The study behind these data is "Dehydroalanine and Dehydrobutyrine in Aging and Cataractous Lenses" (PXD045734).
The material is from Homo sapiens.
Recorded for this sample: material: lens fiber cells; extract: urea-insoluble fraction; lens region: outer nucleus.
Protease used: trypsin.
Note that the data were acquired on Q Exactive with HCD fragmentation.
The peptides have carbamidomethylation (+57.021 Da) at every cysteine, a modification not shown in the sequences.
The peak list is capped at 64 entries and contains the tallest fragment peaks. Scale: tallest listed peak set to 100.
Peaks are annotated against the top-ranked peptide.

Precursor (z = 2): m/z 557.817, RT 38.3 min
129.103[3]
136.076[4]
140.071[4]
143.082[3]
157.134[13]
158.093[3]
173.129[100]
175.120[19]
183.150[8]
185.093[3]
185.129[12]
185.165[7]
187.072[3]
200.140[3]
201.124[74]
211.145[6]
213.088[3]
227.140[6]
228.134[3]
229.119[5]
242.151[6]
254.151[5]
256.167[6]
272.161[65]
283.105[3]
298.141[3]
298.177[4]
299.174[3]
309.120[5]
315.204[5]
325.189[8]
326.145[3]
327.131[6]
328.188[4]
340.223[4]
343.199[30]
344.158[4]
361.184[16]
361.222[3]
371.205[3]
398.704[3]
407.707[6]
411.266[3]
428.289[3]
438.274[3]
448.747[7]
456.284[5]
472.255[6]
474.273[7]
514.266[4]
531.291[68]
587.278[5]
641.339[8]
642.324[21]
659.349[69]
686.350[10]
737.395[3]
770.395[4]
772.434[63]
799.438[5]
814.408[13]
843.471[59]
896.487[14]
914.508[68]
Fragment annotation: 143.082 [int. AA]; 157.134 [int. LA-28]; 158.093 [y(1)-17]; 173.129 [a(2)]; 175.120 [y(1)]; 185.129 [int. LA]; 187.072 [int. GE]; 201.124 [b(2)]; 228.134 [int. GLG]; 242.151 [int. LQ]; 254.151 [b(3)-18]; 256.167 [int. LAA]; 272.161 [b(3)]; 299.174 [int. LQG]; 315.204 [a(4)]; 325.189 [b(4)-18]; 343.199 [b(4)]; 344.158 [y(3)-17]; 361.184 [y(3)]; 428.289 [a(5)]; 438.274 [b(5)-18]; 456.284 [b(5)]; 474.273 [y(4)]; 514.266 [y(5)-17]; 531.291 [y(5)]; 641.339 [y(6)-18]; 642.324 [y(6)-17]; 659.349 [y(6)]; 772.434 [y(7)]; 843.471 [y(8)]; 914.508 [y(9)]
Assignment: SLAALQGLGER
Probability: 99%
Formula: C47H83N15O16 | Calculated monoisotopic mass: 1113.6142 Da | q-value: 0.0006 | Taxon: Homo sapiens | Observed mass: 1113.619 Da